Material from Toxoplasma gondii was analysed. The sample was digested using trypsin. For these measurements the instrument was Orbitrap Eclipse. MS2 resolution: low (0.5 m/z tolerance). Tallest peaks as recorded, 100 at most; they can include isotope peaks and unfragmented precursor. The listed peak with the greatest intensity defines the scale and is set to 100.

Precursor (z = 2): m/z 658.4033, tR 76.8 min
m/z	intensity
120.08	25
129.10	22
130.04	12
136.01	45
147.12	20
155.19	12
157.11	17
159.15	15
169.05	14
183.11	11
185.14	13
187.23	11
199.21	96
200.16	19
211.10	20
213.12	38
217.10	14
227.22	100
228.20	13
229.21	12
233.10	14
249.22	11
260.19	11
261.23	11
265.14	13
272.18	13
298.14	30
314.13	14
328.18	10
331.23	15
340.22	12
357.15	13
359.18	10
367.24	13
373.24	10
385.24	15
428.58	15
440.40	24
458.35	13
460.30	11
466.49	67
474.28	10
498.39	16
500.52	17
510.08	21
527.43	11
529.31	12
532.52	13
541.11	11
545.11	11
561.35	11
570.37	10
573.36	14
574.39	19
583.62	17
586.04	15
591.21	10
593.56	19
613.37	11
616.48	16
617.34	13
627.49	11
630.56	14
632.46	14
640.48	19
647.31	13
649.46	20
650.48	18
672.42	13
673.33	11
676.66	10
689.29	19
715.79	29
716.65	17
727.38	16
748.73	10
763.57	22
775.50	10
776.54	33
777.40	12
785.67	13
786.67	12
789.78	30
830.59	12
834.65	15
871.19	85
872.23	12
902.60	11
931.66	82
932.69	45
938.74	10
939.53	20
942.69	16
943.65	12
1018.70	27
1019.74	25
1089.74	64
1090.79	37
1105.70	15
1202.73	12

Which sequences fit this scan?
ILASPAFSAVVLK - 99%

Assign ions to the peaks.
227.22 (b2), 199.21 (a2), 931.66 (y9), 466.49 (y9^2), 1089.74 (y11), 932.69 (y9 isotope), 1090.79 (y11 isotope), 298.14 (b3), 1018.70 (y10), 120.08 (imm F), 440.40 (y4-18), 763.57 (y7), 510.08 (y10^2), 147.12 (y1), 649.46 (prec-18^2), 616.48 (y6), 834.65 (y8), 385.24 (b4), 458.35 (y4), 367.24 (b4-18), 1202.73 (y12), 529.31 (y5), 260.19 (y2)

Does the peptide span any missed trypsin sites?
No.

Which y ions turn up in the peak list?
y1, y2, y4, y5, y6, y7, y8, y9, y10, y11 and y12.